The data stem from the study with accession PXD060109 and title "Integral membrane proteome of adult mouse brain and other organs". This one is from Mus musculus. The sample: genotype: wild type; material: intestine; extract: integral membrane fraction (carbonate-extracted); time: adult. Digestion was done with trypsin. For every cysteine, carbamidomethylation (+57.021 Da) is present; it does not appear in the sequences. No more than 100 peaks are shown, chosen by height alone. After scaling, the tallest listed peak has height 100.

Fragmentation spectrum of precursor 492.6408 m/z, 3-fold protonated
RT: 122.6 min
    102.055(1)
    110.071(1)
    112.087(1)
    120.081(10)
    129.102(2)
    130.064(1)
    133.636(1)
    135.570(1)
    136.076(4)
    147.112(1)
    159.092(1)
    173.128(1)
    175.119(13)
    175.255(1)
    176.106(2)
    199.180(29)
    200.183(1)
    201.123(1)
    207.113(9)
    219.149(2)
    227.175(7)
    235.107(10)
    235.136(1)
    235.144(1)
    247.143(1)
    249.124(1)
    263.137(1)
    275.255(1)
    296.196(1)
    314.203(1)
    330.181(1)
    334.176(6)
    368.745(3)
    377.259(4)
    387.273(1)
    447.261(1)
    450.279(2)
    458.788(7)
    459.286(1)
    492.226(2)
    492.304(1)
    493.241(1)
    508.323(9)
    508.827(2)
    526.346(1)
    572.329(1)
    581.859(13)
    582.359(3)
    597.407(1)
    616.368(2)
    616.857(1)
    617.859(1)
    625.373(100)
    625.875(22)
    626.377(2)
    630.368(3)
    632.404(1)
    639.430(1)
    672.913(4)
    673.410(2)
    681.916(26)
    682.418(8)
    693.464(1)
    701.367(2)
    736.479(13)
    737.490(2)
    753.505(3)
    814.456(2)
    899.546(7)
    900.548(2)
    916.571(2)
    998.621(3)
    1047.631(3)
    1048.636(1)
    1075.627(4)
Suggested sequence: ILSFVYPIRLVR
Estimated probability: 0.99
Could also be: -
Modified residues: none
Chemical formula: C72H118N18O15
Calculated mass: 1474.9024 Da
Matched intensity: 89%
Bond coverage: 8 of 11
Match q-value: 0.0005
From protein: Long-chain fatty acid transport protein 4 (Slc27a4, Q91VE0)
Precursor neutral mass: 1474.901 Da
Order taken from the database: P7-R9, L10-V11
Labelled peaks:
- 175.119: y1
- 387.273: y3
- 753.505: y6
- 377.259: y6^2+
- 916.571: y7
- 458.788: y7^2+
- 508.323: y8^2+
- 581.859: y9^2+
- 625.373: y10^2+
- 681.916: y11^2+
- 227.175: b2
- 314.203: b3
- 526.346: y4-NH3
- 639.430: y5-NH3
- 736.479: y6-NH3
- 368.745: y6-NH3^2+
- 899.546: y7-NH3
- 450.279: y7-NH3^2+
- 998.621: y8-NH3
- 616.368: y10-H2O^2+
- 616.857: y10-NH3^2+
- 672.913: y11-H2O^2+
- 296.196: b3-H2O
- 199.180: a2
- 173.128: int(LS-CO)
- 201.123: int(LS)
- 207.113: int(SF-CO)
- 219.149: int(FV-CO)
- 235.107: int(SF)
- 235.144: int(VY-CO)
- 247.143: int(FV)
- 263.137: int(VY)
- 334.176: int(SFV)
- 447.261: int(LSFV)
- 112.087: R-NH3 immonium
- 120.081: F immonium
- 136.076: Y immonium
- 200.183: a2 iso1
- 459.286: y7^2+ iso1
- 508.827: y8^2+ iso1
- 582.359: y9^2+ iso1
- 625.875: y10^2+ iso1
- 626.377: y10^2+ iso2
- 673.410: y11-H2O^2+ iso1
- 682.418: y11^2+ iso1
- 900.548: y7-NH3 iso1